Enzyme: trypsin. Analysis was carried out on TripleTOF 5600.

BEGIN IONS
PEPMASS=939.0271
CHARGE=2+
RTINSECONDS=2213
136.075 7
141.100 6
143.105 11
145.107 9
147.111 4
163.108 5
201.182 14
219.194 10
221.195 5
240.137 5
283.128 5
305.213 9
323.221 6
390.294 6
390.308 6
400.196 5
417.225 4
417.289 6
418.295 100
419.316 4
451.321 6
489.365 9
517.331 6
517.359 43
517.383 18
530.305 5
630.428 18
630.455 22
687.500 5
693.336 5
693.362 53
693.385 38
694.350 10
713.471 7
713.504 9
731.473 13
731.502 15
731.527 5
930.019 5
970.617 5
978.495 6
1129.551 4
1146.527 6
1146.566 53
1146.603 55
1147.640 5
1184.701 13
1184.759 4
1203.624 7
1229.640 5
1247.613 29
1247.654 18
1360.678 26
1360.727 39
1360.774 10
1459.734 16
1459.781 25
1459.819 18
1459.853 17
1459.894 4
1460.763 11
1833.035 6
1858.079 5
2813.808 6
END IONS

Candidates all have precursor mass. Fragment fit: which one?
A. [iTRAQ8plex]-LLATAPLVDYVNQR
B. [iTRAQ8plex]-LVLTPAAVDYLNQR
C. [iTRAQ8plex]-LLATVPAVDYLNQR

B

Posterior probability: 99%
Ions assigned: 136.08 imm(Y) | 240.14 internal PAA | 305.21 cleaved tag | 390.31 a(1) | 400.20 y(3)-NH3 | 417.23 y(3) | 418.30 b(1) | 489.37 a(2) | 517.36 b(2) | 530.31 y(4) | 630.46 b(3) | 693.36 y(5) | 713.47 b(4)-H2O | 731.50 b(4) | 930.02 prec-H2O 2+ | 970.62 b(7) | 978.50 y(8) | 1129.55 y(10)-NH3 | 1146.60 y(10) | 1184.70 b(9) | 1229.64 y(11)-H2O | 1247.65 y(11) | 1360.73 y(12) | 1459.78 y(13)